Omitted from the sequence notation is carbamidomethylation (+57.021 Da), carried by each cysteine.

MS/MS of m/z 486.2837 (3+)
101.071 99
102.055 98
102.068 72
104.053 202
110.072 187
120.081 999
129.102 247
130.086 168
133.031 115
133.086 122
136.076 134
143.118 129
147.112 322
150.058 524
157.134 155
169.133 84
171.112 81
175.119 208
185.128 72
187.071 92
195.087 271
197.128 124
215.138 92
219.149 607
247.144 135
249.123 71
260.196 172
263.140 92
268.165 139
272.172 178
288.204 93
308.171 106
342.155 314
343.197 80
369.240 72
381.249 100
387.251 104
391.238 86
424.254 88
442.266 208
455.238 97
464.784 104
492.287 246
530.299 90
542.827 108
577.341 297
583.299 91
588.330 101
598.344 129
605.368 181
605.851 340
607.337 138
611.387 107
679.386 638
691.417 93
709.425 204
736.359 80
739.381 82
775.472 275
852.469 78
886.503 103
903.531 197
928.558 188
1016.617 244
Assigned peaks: 147.112 y1 +K, 260.196 y2 +I, 391.238 y3 +M, 492.287 y4 +T, 605.368 y5 +L, 775.472 y7 +GL, 903.531 y8 +Q, 1016.617 y9 +L, 577.341 y10^2 +H, 605.851 y11^2 +G, 679.386 y12^2 +F, 247.144 b2 +VF, 739.381 b7, 852.469 b8 +L, 129.102 y1-H2O, 130.086 y1-NH3, 886.503 y8-NH3, 219.149 a2, 143.118 internal GL-CO, 171.112 internal GL, 195.087 internal GH, 197.128 internal LT-H2O, 215.138 internal LT, 308.171 internal GHL, 342.155 internal FGH, 455.238 internal FGHL, 101.071 Imm-Q, 104.053 Imm-M, 110.072 Imm-H, 120.081 Imm-F
Rank 1: VFGHLQGLLTMIK
Confidence: 0.99
Modified residues: none; Elemental formula: C68H113N17O16S; Monoisotopic mass: 1455.8272 Da; Precursor error: +1.4 ppm; Backbone bonds with an ion: 12 of 12; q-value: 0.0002; Measured neutral mass: 1455.829 Da; Order taken from the database: none

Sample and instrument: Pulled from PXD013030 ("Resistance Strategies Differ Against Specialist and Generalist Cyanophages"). Experimental condition: organism: Synechococcus; treatment: uninfected. Digestion enzyme: trypsin. Instrument used: Q Exactive. Fragmentation used: HCD.